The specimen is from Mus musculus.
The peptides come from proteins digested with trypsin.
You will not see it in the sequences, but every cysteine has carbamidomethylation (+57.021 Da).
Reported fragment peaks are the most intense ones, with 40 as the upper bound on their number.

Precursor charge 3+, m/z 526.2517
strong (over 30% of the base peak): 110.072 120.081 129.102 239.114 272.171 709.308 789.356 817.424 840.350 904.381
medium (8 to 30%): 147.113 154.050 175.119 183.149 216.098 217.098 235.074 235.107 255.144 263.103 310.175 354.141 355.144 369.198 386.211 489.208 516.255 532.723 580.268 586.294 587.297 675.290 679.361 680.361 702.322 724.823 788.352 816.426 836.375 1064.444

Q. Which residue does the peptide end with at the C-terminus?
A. Arginine, i.e. R.

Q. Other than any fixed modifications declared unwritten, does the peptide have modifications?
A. None.

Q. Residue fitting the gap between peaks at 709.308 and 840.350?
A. Taking the difference yields 131.042, in agreement with methionine (M), residue mass 131.040.

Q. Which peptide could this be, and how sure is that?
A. KVDAVSHMESSGSSR
How sure: 99%
Also possible: -

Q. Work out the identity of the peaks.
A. imm H (110.072), y1 (175.119), b7++ (369.198), y9++ (489.208), y10++ (532.723), y6 (580.268), y13++ (675.290), y7 (709.308), y14++ (724.823), y8 (840.350), y10 (1064.444)

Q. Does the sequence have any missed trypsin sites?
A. missed=1; after K1.

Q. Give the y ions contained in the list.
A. y1, y6, y7, y8, y9, y10, y13 and y14.

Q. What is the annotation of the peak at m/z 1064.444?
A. The ion y10 gives the peak at m/z 1064.444; it corresponds to the last 10 residues (SHMESSGSSR), charge 1+.

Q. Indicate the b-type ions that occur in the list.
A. b7.